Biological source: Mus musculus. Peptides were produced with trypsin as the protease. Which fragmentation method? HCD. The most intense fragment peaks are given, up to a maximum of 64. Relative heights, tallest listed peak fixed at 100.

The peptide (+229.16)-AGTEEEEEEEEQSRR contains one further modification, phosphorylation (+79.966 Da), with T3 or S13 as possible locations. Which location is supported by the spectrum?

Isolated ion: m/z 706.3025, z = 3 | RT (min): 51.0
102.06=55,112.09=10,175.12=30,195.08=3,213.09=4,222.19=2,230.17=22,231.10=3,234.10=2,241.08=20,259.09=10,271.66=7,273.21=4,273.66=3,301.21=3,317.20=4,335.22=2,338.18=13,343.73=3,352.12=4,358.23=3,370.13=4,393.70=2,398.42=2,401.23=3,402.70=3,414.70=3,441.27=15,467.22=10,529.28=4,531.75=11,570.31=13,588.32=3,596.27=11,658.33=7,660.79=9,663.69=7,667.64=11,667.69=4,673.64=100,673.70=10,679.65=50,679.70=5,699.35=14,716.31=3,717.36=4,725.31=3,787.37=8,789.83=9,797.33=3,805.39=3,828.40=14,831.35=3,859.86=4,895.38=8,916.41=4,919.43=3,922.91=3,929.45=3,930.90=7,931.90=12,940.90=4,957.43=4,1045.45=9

The modification is located at T3, i.e. (+229.16)-AGT(+79.97)EEEEEEEEQSRR. What is seen for y5 2+ at 338.18, y8 2+ at 531.75 and y9 2+ at 596.27 fits T3 and does not fit S13.

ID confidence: 99%
Ion assignments: y1 (175.12); y4 2+ (273.66); y5 2+ (338.18); y6 2+ (402.70); y7 2+ (467.22); y8 2+ (531.75); y9 2+ (596.27); y10 2+ (660.79); y11 2+ (725.31); y12 2+ (789.83); b1 (301.21); b2 (358.23); b5 (797.33); y3-NH3 (401.23); y4-NH3 (529.28); y5-NH3 (658.33); y6-NH3 (787.37); y6-H2O 2+ (393.70); y7-NH3 (916.41); y8-NH3 (1045.45); y11-H2O 2+ (716.31); y13-H3PO4 2+ (831.35); y14-H3PO4 2+ (859.86); b3-H3PO4 (441.27); b4-H3PO4 (570.31); b5-H3PO4 (699.35); b6-H3PO4 (828.40); b7-H3PO4 (957.43); b14-H3PO4 2+ (922.91); a1 (273.21); precursor-H3PO4 3+ (673.64); int EE-CO (231.10); int EE-H2O (241.08); int EE (259.09); Imm-E (102.06); Imm-R-NH3 (112.09); cleaved tag (230.17)